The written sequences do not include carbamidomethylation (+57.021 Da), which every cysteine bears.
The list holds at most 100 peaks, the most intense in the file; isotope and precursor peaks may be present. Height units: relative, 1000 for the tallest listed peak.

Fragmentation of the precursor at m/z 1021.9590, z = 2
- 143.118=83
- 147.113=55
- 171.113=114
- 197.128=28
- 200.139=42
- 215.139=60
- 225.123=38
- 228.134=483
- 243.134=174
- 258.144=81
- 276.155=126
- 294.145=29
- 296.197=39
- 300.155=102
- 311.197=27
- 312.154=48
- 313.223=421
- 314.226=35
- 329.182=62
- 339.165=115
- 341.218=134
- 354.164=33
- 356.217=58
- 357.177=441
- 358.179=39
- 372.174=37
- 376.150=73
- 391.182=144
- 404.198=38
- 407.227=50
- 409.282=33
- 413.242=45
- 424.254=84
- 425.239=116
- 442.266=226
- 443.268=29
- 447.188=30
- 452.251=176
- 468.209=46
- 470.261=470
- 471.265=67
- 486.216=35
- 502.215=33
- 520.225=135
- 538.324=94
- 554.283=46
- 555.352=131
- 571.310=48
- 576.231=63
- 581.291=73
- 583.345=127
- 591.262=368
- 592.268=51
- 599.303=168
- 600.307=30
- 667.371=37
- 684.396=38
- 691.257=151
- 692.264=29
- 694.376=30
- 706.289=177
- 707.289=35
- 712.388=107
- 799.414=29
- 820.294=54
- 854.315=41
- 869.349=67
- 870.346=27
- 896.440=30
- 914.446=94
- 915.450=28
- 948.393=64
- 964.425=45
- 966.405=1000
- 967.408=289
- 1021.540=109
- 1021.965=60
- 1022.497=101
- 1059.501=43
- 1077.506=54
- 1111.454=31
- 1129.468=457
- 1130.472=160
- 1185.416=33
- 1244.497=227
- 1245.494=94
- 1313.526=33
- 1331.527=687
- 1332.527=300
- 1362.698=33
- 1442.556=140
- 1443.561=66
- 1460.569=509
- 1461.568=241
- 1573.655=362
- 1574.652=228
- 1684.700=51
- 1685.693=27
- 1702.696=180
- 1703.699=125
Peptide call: IGGLELESDYPYDAEDEK - 0.99
Monoisotopic mass: 2041.9004 Da
Cleavages seen: 16 of 17
Source protein: Cysteine proteinase (PSYICH_LOCUS10992, A0A9P0D6J4)
Residues: 797-814
Organism: Psylliodes chrysocephalus
Measured neutral mass: 2041.903 Da
Residues the ladder does not order: I1-G2
Interpreted peaks:
  143.118 a2
  147.113 y1
  171.113 b2
  200.139 a3
  215.139 int. LE-CO
  225.123 int. LE-H2O
  228.134 b3
  243.134 int. LE
  258.144 y2-H2O
  276.155 y2
  300.155 int. GLE
  313.223 a4
  314.226 a4 M+1
  341.218 b4
  354.164 int. ELE-H2O
  356.217 int. LEL
  357.177 int. GGLE
  358.179 int. GGLE M+1
  372.174 int. ELE
  376.150 int. DYP
  391.182 y3
  413.242 int. GLEL
  442.266 a5
  443.268 a5 M+1
  447.188 int. PYDA
  452.251 b5-H2O
  470.261 b5
  471.265 b5 M+1
  502.215 y4-H2O
  520.225 y4
  555.352 a6
  576.231 int. PYDAE
  583.345 b6
  591.262 y5
  592.268 y5 M+1
  684.396 a7
  691.257 int. PYDAED
  692.264 int. PYDAED M+1
  694.376 b7-H2O
  706.289 y6
  707.289 y6 M+1
  712.388 b7
  799.414 b8
  869.349 y7
  870.346 y7 M+1
  896.440 b9-H2O
  914.446 b9
  915.450 b9 M+1
  948.393 y8-H2O
  966.405 y8
  967.408 y8 M+1
  1059.501 b10-H2O
  1077.506 b10
  1111.454 y9-H2O
  1129.468 y9
  1130.472 y9 M+1
  1244.497 y10
  1245.494 y10 M+1
  1313.526 y11-H2O
  1331.527 y11
  1332.527 y11 M+1
  1442.556 y12-H2O
  1443.561 y12-H2O M+1
  1460.569 y12
  1461.568 y12 M+1
  1573.655 y13
  1574.652 y13 M+1
  1684.700 y14-H2O
  1685.693 y14-H2O M+1
  1702.696 y14
  1703.699 y14 M+1

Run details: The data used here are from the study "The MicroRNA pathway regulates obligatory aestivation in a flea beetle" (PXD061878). The sample comes from Psylliodes chrysocephalus. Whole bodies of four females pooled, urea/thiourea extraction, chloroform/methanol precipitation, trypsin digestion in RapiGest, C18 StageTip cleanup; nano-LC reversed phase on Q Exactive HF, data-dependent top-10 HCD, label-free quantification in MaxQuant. Conditions of this sample: material: whole body, adult females (pool of 4). The sample was digested using trypsin. The peptide ions were fragmented by HCD.